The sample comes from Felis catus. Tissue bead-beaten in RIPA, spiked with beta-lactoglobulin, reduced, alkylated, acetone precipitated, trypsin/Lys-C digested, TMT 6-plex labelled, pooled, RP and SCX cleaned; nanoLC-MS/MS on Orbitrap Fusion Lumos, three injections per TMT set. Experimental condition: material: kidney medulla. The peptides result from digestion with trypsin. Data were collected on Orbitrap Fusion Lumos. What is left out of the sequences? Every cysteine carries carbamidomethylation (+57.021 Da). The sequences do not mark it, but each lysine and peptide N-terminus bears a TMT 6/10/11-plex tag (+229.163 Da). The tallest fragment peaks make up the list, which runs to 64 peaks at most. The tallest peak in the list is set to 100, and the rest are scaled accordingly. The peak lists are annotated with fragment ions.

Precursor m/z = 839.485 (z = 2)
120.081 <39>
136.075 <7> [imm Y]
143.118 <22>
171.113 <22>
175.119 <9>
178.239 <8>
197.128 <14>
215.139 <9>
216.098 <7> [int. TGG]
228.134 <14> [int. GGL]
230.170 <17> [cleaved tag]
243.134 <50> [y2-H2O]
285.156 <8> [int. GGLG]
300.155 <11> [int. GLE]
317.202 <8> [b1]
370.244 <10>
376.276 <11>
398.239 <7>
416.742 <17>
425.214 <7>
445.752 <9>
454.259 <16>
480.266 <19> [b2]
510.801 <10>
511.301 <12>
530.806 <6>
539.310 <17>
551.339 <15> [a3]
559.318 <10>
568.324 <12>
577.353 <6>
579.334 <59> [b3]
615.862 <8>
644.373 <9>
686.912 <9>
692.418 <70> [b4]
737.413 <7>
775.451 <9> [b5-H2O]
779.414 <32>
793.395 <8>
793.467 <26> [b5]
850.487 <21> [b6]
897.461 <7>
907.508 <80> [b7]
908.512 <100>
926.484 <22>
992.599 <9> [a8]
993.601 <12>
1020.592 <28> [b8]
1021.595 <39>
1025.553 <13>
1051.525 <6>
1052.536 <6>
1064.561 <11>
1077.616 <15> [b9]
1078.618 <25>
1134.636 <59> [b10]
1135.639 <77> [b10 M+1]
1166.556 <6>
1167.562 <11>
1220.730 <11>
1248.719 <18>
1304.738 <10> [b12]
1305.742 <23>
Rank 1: SYVITGGLGGLGLEL (confidence 99%)
Mods: only the fixed ones
Formula: C74[13C]4H129N16[15N]O23
Calculated mass: 1676.9552 Da
Share of listed intensity explained: 49%
Bonds covered: 11 of 14
Protein match: Fatty acid synthase (FASN, A0ABI7YDG3)
Location: 2041-2055
Taxon: Felis catus
Peptide ends: one end was not made by the enzyme
Order taken from the database: L11-G12, L13-L15